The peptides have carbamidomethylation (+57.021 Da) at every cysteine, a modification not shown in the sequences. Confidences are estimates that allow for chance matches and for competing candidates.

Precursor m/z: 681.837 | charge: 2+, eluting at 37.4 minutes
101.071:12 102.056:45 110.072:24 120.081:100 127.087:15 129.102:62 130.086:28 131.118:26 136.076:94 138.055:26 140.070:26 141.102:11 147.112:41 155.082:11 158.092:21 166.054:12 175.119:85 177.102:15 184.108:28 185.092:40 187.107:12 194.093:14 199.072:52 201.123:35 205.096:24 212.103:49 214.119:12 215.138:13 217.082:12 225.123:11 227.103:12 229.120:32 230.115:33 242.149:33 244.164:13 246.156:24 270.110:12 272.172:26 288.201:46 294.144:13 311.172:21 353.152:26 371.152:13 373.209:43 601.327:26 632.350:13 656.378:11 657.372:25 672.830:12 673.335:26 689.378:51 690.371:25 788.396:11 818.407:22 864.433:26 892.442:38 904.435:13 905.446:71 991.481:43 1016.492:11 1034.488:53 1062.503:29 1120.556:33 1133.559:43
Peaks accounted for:
101.07 → a1
102.06 → imm. E
158.09 → y1-NH3
175.12 → y1
212.10 → b2-H2O
230.12 → b2
246.16 → y2
311.17 → b3-H2O
632.35 → y5
672.83 → p-H2O++
689.38 → y6
818.41 → y7
905.45 → y8
1016.49 → y9-H2O
1034.49 → y9
1133.56 → y10
Possible sequences:
* QTVESEGSWIAR: 0.99
Modified residues: none
Explained intensity: 30%
Bond coverage: 8 of 11
Protein: Uncharacterized protein (PTTT1_LOCUS39432, A0A8J9X589)
Species: Phaeodactylum tricornutum

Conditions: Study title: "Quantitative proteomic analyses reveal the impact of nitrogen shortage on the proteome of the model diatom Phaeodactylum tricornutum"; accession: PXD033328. The sample analysed here came from Phaeodactylum tricornutum. Sample conditions: strain: Pt1 CCMP2561; material: cells; time: 7 days. Protease for the digest: trypsin. Mass spectrometer: Q Exactive HF. Fragmentation method: HCD.